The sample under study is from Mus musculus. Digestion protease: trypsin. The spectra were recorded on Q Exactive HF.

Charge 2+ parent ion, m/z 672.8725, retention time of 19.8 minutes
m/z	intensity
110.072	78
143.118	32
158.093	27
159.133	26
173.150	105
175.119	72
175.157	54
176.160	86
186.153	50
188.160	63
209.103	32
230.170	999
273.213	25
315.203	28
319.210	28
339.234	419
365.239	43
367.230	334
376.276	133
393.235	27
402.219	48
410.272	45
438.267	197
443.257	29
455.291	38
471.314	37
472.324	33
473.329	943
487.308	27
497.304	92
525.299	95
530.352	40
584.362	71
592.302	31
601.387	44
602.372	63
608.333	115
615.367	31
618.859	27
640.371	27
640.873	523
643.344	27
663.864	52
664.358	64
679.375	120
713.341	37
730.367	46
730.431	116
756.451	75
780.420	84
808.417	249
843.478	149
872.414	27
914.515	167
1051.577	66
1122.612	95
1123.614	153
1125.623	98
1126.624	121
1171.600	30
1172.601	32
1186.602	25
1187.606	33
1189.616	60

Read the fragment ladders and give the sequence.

The precursor ion at m/z 672.8725 carries charge 2+, so its neutral mass is 1343.730 Da.

The y-ion series, read from the C-terminus, with a start of 19.018 (water plus a proton):
y1 376.276: +357.258 = K(+229.16)
y2 473.329: +97.053 = P
y3 602.372: +129.043 = E
Subtract the last y ion from the whole peptide (MH+): 742.37 = residues not identified by this step

b series from the N-terminal end, starting value H+ (1.007):
b1 367.230: +366.223 = H with the terminal +229.16
b2 438.267: +71.037 = A
b3 525.299: +87.032 = S
b 872.414: +347.115 = residues not identified by this step
Delta mass, final b ion to full peptide (MH+ minus water): 454.31 = a gap (could be K(+229.16) + P, in either order)

From b 525.299, y 602.372 and the neutral mass: 218.07 = a gap (could be A + M(+15.99), or M + S, in either order)

Together the steps give [TMT6plex]-HAS[gap 218.07]EPK[TMT6plex], with each open stretch written as its mass.

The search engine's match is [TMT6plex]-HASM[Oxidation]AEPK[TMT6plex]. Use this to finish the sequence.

The gap of 218.07 is M[Oxidation]A, calculated 218.073.
Its calculated mass is 1343.727 Da, and the precursor gives 1343.730.

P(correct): 0.99
Fragment assignments: 376.276 -> y1 | 473.329 -> y2 | 602.372 -> y3 | 367.230 -> b1 | 438.267 -> b2 | 525.299 -> b3 | 872.414 -> b6 | 584.362 -> y3-H2O | 756.451 -> y5-CH4SO | 843.478 -> y6-CH4SO | 914.515 -> y7-CH4SO | 608.333 -> b4-CH4SO | 679.375 -> b5-CH4SO | 808.417 -> b6-CH4SO | 339.234 -> a1 | 410.272 -> a2 | 497.304 -> a3 | 640.873 -> precursor-CH4SO++ | 663.864 -> precursor-H2O++ | 664.358 -> precursor-NH3++ | 110.072 -> immonium H | 230.170 -> intact tag